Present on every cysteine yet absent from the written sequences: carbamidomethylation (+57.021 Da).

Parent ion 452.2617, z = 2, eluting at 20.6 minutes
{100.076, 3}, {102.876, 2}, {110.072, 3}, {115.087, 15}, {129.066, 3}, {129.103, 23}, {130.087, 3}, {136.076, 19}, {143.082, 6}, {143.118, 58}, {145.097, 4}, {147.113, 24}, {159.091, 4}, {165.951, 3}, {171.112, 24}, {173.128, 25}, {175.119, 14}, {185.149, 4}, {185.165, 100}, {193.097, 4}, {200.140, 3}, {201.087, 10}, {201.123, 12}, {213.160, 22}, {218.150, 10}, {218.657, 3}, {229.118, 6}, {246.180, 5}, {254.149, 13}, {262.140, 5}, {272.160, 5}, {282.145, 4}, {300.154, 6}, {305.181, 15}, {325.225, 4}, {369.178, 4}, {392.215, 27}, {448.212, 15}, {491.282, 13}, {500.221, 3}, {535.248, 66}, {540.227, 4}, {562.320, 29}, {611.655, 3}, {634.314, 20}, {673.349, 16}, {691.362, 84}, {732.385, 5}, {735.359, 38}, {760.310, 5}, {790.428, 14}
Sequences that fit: {"LVEAVSSAK": "almost certain"}
Modified residues: none; Monoisotopic mass: 902.5073 Da; Explained intensity: 62%; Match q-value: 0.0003; Measured neutral mass: 902.509 Da
Peak assignments:
129.103: y1-18
130.087: y1-17
143.118: internal AV-28
147.113: y1
171.112: internal AV
185.165: a2
200.140: y2-18
201.087: internal EA
201.123: y2-17
213.160: b2
218.150: y2
229.118: internal VE
282.145: internal VEA-18
300.154: internal VEA
305.181: y3
392.215: y4
491.282: y5
562.320: y6
673.349: y7-18
691.362: y7
790.428: y8

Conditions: Organism of origin: Bacillus amyloliquefaciens. Sample details: strain: Ba168 (CGMCC 6462); material: culture supernatant proteins; medium: inorganic nitrogen medium (glucose, ammonium sulfate); time: 72 h; extract: ammonium sulfate precipitate, tryptic digest. Peptides were generated by digestion with trypsin. Instrument used: Q Exactive.